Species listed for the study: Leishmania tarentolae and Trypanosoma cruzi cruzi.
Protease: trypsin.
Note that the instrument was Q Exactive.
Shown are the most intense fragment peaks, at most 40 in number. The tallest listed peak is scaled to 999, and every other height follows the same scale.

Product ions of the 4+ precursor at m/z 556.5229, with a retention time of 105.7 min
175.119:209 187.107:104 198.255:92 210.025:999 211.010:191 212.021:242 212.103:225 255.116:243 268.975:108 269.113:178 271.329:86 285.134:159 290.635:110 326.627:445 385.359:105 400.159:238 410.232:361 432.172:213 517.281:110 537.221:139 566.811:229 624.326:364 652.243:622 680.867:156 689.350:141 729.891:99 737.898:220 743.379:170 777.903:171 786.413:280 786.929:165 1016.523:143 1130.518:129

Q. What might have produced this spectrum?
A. {"HFDHDPNLDVVDLNRFNR": "confident"}

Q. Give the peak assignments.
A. 175.119 = y1, 212.103 = PN internal, 269.113 = b4^2+, 285.134 = b2, 326.627 = b5^2+, 400.159 = b3, 410.232 = y6^2+, 432.172 = b7^2+, 517.281 = y8^2+, 537.221 = b4, 566.811 = y9^2+, 624.326 = y10^2+, 652.243 = b5, 680.867 = y11^2+, 689.350 = y5-NH3, 737.898 = y12^2+, 777.903 = y13-NH3^2+, 786.413 = y13^2+, 1016.523 = y8-NH3